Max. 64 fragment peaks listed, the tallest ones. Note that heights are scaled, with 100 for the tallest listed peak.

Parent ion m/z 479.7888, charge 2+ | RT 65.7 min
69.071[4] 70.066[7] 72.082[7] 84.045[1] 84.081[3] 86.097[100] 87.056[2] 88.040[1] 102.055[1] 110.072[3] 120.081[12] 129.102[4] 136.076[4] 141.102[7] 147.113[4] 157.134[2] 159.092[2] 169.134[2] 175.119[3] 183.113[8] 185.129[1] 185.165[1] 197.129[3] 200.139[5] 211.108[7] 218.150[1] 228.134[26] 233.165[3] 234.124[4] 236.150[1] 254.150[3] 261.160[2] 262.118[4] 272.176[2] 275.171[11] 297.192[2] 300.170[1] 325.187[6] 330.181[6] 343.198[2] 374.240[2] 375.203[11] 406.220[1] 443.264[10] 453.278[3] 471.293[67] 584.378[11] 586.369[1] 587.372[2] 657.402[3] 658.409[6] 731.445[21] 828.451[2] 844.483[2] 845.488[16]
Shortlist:
- INFIPVGAK: 0.99
Mods: none; Formula: C46H75N11O11; Precursor mass error: -1.8 ppm; Explained intensity: 81%; Precursor neutral mass: 957.563 Da; Stretches of unproven order: none
Fragment ions: 70.066 -> Imm-P, 72.082 -> Imm-V, 84.081 -> Imm-K-NH3, 86.097 -> Imm-L/I, 87.056 -> Imm-N, 120.081 -> Imm-F, 129.102 -> y1-H2O, 147.113 -> y1, 169.134 -> PV-CO internal, 197.129 -> PV internal, 200.139 -> a2, 211.108 -> b2-NH3, 218.150 -> y2, 228.134 -> b2, 233.165 -> FI-CO internal, 234.124 -> NF-CO internal, 236.150 -> y5 2+, 254.150 -> PVG internal, 261.160 -> FI internal, 262.118 -> NF internal, 275.171 -> y3, 325.187 -> PVGA internal, 374.240 -> y4, 375.203 -> b3, 471.293 -> y5, 584.378 -> y6, 731.445 -> y7, 845.488 -> y8

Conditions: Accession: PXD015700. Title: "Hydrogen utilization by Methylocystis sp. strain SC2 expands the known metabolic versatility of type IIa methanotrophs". The sample comes from Methylocystis hydrogenophila. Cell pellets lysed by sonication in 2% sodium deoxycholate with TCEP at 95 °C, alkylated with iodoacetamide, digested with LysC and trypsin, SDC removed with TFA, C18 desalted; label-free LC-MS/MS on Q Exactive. Conditions of this sample: strain: SC2; material: cells. Protein cleavage by trypsin. For these measurements the instrument was Q Exactive.